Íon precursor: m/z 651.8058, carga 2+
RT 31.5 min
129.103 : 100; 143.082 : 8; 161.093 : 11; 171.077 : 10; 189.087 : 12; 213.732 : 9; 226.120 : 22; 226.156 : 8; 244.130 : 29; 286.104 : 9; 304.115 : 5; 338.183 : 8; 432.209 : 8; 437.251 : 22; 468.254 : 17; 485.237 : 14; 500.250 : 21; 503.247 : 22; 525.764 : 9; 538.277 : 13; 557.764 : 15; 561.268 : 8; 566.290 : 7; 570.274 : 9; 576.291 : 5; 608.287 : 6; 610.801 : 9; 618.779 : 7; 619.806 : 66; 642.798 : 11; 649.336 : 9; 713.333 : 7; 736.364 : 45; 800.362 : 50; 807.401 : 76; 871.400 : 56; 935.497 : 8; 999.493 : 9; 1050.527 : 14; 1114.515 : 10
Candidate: STDKASM(ox)EVRY, high
Theoretical neutral mass: 1301.5922 Da; Share of listed intensity explained: 75%; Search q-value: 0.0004; Source protein: Holliday junction recognition protein (HJURP, Q8NCD3); Neutral mass: 1301.597 Da
Assignments: 338.183 = y2; 437.251 = y3; 566.290 = y4; 713.333 = y5; 800.362 = y6; 871.400 = y7; 999.493 = y8; 500.250 = y8++; 1114.515 = y9; 557.764 = y9++; 608.287 = y10++; 189.087 = b2; 304.115 = b3; 432.209 = b4; 503.247 = b5; 561.268 = b10++; 736.364 = y6-CH4SO; 807.401 = y7-CH4SO; 935.497 = y8-CH4SO; 468.254 = y8-CH4SO++; 1050.527 = y9-CH4SO; 525.764 = y9-CH4SO++; 576.291 = y10-CH4SO++; 171.077 = b2-H2O; 286.104 = b3-H2O; 485.237 = b5-H2O; 161.093 = a2; 619.806 = prec-CH4SO++; 642.798 = prec-H2O++; 244.130 = int(DK)

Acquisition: This sample is of Homo sapiens origin. Conditions of this sample: extract: MHC class I immunoprecipitated peptides. These peptides were analyzed without prior protease digestion. Acquisition was done on orbitrap.